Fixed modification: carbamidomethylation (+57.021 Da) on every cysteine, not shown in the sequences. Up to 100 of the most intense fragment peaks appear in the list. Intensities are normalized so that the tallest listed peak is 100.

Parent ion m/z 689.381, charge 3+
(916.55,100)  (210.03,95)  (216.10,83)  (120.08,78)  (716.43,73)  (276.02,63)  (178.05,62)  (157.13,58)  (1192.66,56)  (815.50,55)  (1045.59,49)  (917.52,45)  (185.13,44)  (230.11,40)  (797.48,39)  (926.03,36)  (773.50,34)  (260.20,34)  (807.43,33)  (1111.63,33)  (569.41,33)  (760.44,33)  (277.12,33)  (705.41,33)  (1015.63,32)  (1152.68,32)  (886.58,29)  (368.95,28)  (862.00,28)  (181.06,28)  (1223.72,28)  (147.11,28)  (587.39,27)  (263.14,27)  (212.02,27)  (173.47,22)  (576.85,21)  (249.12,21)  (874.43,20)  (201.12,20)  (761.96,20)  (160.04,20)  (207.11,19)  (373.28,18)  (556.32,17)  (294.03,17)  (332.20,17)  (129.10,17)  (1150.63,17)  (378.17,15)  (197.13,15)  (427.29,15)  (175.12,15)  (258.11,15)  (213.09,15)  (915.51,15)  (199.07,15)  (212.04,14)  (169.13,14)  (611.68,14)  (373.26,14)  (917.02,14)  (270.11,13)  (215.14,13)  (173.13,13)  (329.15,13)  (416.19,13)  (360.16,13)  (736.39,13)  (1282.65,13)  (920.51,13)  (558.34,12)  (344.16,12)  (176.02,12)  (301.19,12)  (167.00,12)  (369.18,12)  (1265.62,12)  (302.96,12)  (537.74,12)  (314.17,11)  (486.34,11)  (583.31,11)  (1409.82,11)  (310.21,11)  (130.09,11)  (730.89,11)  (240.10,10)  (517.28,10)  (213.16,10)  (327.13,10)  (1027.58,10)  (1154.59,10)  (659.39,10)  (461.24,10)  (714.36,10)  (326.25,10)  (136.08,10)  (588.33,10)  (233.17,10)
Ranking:
  SQQEALSVAHEIGFPVIIK | 0.99
Calculated mass: 2065.1208 Da
Organism: Kuenenia stuttgartiensis
Observed mass: 2065.121 Da
Residues whose order the peaks leave open: S1-Q2, S7-V8, G13-F14, P15-V16
Ion assignments:
ion	m/z
immonium F	120.08
y1-H2O	129.10
y1-NH3	130.09
y1	147.11
b2-NH3	199.07
b2	216.10
y2	260.20
internal PVI	310.21
internal EAL	314.17
internal VII	326.25
b3-NH3	327.13
internal QEA	329.15
b3	344.16
y3	373.28
y5	569.41
y10^2	576.85
y13^2	705.41
y14^2	761.96
y7	773.50
y15^2	797.48
y16^2	862.00
y8	886.58
y17-H2O^2	917.02
y17-NH3^2	917.52
y17^2	926.03
y9	1015.63
y10	1152.68
y11	1223.72
y13	1409.82
Likely co-fragmented peptide: AIFETVETIVVR (2+, m/z 688.89): y1 175.12, b2 185.13, b3 332.20, y3 373.26, b4 461.24, y4 486.34, y5 587.39, y6 716.43, y7 815.50, y8 916.55, y9 1045.59, y10 1192.66

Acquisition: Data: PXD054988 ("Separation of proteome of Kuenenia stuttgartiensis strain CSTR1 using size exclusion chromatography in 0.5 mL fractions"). The sample was obtained from Candidatus Kuenenia stuttgartensis. Experimental condition: run type: fraction series; strain: CSTR1; material: cell extract; extract: size exclusion fraction F3 (0.5 mL); fraction: F3. Digestion protease: trypsin. The measurements used Orbitrap Fusion as the mass spectrometer and HCD for fragmentation.